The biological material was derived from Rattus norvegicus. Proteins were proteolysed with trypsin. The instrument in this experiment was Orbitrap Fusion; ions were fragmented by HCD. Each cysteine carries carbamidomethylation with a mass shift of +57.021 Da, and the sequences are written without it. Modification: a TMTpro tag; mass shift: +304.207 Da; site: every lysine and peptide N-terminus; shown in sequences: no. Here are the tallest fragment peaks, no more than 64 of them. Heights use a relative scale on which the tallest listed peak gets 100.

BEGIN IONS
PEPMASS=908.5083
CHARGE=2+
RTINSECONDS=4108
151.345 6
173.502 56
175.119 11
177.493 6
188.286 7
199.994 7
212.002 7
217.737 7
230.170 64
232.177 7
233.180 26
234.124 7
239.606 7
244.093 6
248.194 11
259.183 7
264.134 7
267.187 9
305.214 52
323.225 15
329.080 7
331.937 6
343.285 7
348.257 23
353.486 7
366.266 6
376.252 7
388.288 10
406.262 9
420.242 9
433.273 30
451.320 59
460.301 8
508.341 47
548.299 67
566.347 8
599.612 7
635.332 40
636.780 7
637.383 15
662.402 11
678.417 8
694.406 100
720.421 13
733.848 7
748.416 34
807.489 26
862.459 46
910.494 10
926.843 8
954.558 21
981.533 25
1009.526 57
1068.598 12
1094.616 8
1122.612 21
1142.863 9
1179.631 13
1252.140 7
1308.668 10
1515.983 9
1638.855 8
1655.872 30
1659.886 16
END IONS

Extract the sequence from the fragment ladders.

Precursor: m/z 908.5083; charge: 2+; neutral mass: 1815.002 Da.

y ions in order from the C-terminus, measured from water plus a proton (19.018):
y1 451.320: +432.302 = K(+304.21)
y2 508.341: +57.021 = G
y3 637.383: +129.042 = E
y4 694.406: +57.023 = G
y5 807.489: +113.083 = L/I
y6 954.558: +147.069 = F
y7 1068.598: +114.040 = N
Interval from the last y ion to the full peptide (MH+): 747.41 = a stretch that the mass alone does not identify

Here is the b series, read from the N-terminus and starting from a proton (1.007):
b1 433.273: +432.266 = Q with the terminal +304.21
b2 548.299: +115.026 = D
b3 635.332: +87.033 = S
b4 748.416: +113.084 = L/I
b5 862.459: +114.043 = N
b6 1009.526: +147.067 = F
b7 1122.612: +113.086 = L/I
b8 1179.631: +57.019 = G
b9 1308.668: +129.037 = E
Difference between MH+ less water and the last b ion: 489.33 = a gap consistent with G + K(+304.21)

The sequence assigned to this spectrum is QDSLNFIGEGK, and its computed mass is 1815.002 Da. The ladders do not distinguish L from I.

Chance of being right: 0.99
Matched peaks: y1 at 451.32, y2 at 508.34, y3 at 637.38, y4 at 694.41, y5 at 807.49, y6 at 954.56, y7 at 1068.60, b1 at 433.27, b2 at 548.30, b3 at 635.33, b4 at 748.42, b5 at 862.46, b6 at 1009.53, b7 at 1122.61, b8 at 1179.63, b9 at 1308.67, a4 at 720.42, a6 at 981.53, a7 at 1094.62, internal GEG at 244.09, tag ion at 305.21